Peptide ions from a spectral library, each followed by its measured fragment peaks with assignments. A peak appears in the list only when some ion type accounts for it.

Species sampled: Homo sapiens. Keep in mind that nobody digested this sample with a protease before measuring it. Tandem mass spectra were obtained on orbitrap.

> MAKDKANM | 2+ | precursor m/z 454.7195
(84.081 691) imm(K-NH3)
(104.053 621) imm(M)
(150.059 124) y1
(175.090 333) a2
(203.085 121) b2
(264.101 56) y2
(371.680 80) b7-NH3 2+
(380.687 53) y7-NH3 2+
(446.206 80) b4
(463.233 65) y4
(578.258 157) y5
(689.331 176) y6-NH3
(706.357 496) y6
(777.391 696) y7
(908.433 999) precursor
Confidence in the match: confident

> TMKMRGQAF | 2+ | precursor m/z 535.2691
(74.061 47) a1
(84.045 14) imm(Q-NH3)
(84.082 46) imm(K-NH3)
(101.072 12) imm(Q)
(104.053 30) imm(M)
(120.081 84) imm(F)
(166.087 128) y1
(186.088 12) int. GQ
(205.101 332) a2
(233.096 68) b2
(237.124 60) y2
(260.143 12) int. MK
(578.306 68) y5
(648.331 14) b5
(692.319 21) y6-NH3
(709.346 387) y6
(805.417 14) a7
(820.415 138) y7-NH3
(833.414 90) b7
(837.442 999) y7
(876.457 164) a8
(904.450 101) b8
(968.478 193) y8
(1069.530 509) precursor
Confidence in the match: confident

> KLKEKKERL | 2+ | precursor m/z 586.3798
(84.081 61) imm(K-NH3)
(242.186 11) b2
(545.339 13) y4
(577.373 12) precursor-H2O 2+
(673.436 27) y5
(802.476 44) y6
(930.572 126) y7
(1040.658 22) b8
(1043.656 81) y8
(1171.750 999) precursor
Confidence in the match: confident

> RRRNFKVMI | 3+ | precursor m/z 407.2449
(86.097 276) imm(L/I)
(104.053 110) imm(M)
(120.081 108) imm(F)
(132.102 149) y1
(263.143 35) y2
(292.180 15) b4 2+
(401.241 43) precursor-H2O 3+
(421.250 38) b6-NH3 2+
(523.806 11) y8-NH3 2+
(858.517 246) b6
(929.591 402) a7
(957.587 200) b7
(1060.634 276) a8
(1071.602 165) b8-NH3
(1088.618 577) b8
(1219.720 999) precursor
Confidence in the match: fairly confident